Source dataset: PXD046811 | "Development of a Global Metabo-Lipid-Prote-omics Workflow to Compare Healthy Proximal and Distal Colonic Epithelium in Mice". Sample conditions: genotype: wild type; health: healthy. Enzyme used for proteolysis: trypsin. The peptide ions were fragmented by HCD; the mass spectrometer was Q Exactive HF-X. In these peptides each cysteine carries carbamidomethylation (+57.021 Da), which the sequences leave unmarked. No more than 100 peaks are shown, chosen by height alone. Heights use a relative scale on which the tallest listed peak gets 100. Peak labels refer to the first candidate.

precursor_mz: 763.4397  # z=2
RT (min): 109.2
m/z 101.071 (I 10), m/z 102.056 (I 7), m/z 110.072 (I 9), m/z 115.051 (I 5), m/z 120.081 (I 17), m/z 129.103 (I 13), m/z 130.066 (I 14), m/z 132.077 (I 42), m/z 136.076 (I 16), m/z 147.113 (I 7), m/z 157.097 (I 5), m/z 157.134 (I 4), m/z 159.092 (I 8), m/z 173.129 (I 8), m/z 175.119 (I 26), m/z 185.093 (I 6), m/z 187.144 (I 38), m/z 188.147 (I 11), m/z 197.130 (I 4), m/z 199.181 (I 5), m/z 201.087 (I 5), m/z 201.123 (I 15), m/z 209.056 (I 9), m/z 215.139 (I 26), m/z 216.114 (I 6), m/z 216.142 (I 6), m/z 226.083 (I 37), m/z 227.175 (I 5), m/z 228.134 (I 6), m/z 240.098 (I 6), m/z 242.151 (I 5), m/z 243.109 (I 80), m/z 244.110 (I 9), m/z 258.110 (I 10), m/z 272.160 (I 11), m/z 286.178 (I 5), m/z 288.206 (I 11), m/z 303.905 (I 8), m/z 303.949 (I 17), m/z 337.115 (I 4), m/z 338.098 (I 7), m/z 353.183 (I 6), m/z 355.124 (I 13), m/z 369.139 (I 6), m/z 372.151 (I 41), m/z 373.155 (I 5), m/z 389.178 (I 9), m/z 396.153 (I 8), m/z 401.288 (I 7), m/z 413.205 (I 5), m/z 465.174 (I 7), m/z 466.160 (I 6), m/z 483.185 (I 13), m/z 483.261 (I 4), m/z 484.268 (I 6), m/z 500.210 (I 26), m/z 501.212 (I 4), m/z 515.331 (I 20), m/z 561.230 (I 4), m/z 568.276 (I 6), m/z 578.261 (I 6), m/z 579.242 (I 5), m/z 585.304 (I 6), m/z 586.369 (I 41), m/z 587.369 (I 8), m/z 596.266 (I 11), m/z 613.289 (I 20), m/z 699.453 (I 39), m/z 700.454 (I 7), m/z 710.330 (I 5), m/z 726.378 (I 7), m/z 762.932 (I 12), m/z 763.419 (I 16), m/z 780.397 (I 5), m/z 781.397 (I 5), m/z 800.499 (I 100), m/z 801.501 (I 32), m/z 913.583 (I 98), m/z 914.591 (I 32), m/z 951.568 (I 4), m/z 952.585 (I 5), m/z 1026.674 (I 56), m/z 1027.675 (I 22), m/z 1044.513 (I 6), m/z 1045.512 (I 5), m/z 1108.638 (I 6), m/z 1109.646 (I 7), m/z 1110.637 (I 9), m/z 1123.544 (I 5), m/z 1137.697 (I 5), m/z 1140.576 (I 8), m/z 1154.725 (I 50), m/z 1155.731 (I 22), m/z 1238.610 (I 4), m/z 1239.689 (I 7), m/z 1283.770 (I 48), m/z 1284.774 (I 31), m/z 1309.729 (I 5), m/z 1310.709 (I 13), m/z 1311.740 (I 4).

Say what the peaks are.
800.499  y7
913.583  y8
243.109  b2
1026.674  y9
1154.725  y10
1283.770  y11
586.369  y5
372.151  b3
699.453  y6
187.144  int. LT-CO
226.083  b2-NH3
801.501  y7 isotope
914.591  y8 isotope
1284.774  y11 isotope
500.210  b4
175.119  y1
215.139  int. LT
1155.731  y10 isotope
1027.675  y9 isotope
613.289  b5
515.331  y4
483.185  b4-NH3
355.124  b3-NH3
288.206  y2
596.266  b5-NH3
188.147  int. LT-CO isotope
258.110  int. QE
101.071  Imm-Q
244.110  b2 isotope
587.369  y5 isotope
726.378  b6
700.454  y6 isotope
102.056  Imm-E
401.288  y3
216.142  int. LT isotope
228.134  int. NI
585.304  a5
240.098  int. QE-H2O
199.181  int. LL-CO
286.178  int. TLA
242.151  int. QL
373.155  b3 isotope
1137.697  y10-NH3
227.175  int. LL
197.130  int. LT-H2O
501.212  b4 isotope

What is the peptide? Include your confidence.
NQEQLLTLANILR (confident)

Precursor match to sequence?
The error is +1.6 ppm, given a calculated m/z of 763.4385.

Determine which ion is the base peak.
That peak, m/z 800.499, is y7: the last 7 residues (TLANILR), charge 1+.

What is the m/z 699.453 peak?
The peak at m/z 699.453 is y6: the last 6 residues (LANILR), charge 1+.